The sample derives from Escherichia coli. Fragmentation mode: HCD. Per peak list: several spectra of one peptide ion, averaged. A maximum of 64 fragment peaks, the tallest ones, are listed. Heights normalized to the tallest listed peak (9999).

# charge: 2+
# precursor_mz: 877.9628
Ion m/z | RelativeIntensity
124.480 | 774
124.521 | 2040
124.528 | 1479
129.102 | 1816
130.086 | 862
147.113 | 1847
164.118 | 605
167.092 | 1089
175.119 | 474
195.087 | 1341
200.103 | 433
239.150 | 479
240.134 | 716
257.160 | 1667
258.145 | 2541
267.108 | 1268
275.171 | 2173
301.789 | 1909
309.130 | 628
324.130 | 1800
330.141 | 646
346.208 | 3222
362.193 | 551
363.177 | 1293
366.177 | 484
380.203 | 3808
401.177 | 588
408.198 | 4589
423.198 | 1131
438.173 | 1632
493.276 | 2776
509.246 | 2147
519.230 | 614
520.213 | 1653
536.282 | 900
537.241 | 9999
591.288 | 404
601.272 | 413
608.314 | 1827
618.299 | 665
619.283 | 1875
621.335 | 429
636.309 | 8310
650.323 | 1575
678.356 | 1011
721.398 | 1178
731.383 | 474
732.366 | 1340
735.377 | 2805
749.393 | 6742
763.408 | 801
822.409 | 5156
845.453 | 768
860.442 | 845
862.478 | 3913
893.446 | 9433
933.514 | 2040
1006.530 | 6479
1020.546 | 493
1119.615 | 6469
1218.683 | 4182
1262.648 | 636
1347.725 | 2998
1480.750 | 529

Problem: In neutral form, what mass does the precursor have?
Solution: 1753.911 Da = 2 × (m/z − 1.00728).

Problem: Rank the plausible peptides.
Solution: VNGHEVLIASGGQFAQK (firm, 99%)

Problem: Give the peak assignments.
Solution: 147.113 -> y1 | 275.171 -> y2 | 346.208 -> y3 | 493.276 -> y4 | 621.335 -> y5 | 678.356 -> y6 | 735.377 -> y7 | 822.409 -> y8 | 893.446 -> y9 | 1006.530 -> y10 | 1119.615 -> y11 | 1218.683 -> y12 | 1347.725 -> y13 | 408.198 -> b4 | 537.241 -> b5 | 636.309 -> b6 | 749.393 -> b7 | 862.478 -> b8 | 933.514 -> b9 | 1020.546 -> b10 | 1262.648 -> b13 | 1480.750 -> b15 | 129.102 -> y1-H2O | 130.086 -> y1-NH3 | 257.160 -> y2-H2O | 258.145 -> y2-NH3 | 519.230 -> b5-H2O | 520.213 -> b5-NH3 | 618.299 -> b6-H2O | 619.283 -> b6-NH3 | 731.383 -> b7-H2O | 732.366 -> b7-NH3 | 845.453 -> b8-NH3 | 380.203 -> a4 | 509.246 -> a5 | 608.314 -> a6 | 721.398 -> a7 | 167.092 -> internal-GH-CO | 195.087 -> internal-GH | 200.103 -> internal-AQ | 267.108 -> internal-HE | 309.130 -> internal-NGH | 324.130 -> internal-GHE | 330.141 -> internal-SGGQ | 366.177 -> internal-HEV | 423.198 -> internal-GHEV | 438.173 -> internal-NGHE

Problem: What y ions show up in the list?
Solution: y1, y2, y3, y4, y5, y6, y7, y8, y9, y10, y11, y12 and y13.

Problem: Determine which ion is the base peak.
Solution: Ion b5 is the peak at m/z 537.241: the first 5 residues (VNGHE), charge 1+.

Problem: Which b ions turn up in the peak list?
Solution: b4, b5, b6, b7, b8, b9, b10, b13 and b15.